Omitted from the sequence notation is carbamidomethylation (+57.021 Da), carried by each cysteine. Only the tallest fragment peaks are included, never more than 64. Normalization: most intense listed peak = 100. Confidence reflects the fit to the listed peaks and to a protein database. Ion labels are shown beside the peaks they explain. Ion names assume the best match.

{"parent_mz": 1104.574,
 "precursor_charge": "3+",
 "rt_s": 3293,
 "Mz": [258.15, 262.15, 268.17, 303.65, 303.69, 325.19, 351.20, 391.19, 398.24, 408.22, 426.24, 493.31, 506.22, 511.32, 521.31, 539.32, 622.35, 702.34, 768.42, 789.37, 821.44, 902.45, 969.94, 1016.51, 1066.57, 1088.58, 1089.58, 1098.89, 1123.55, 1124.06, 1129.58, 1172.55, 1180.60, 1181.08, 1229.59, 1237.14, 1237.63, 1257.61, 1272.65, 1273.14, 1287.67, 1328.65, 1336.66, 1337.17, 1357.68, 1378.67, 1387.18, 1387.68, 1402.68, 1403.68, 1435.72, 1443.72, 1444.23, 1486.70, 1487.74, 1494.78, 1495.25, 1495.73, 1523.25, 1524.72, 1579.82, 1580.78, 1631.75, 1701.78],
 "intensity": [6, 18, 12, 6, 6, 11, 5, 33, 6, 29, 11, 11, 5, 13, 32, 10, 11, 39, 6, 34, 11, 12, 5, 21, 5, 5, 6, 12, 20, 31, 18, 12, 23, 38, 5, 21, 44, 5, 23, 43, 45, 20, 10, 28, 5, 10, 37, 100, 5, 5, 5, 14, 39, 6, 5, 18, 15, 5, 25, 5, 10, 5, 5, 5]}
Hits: no confident match
Measured neutral mass: 3310.700 Da

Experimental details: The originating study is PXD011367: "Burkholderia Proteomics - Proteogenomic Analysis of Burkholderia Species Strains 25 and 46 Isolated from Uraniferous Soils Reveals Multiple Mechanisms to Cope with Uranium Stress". Sample organism: Burkholderia sp. H5.7(2011). Proteins were subjected to digestion with trypsin. Recorded on Q Exactive.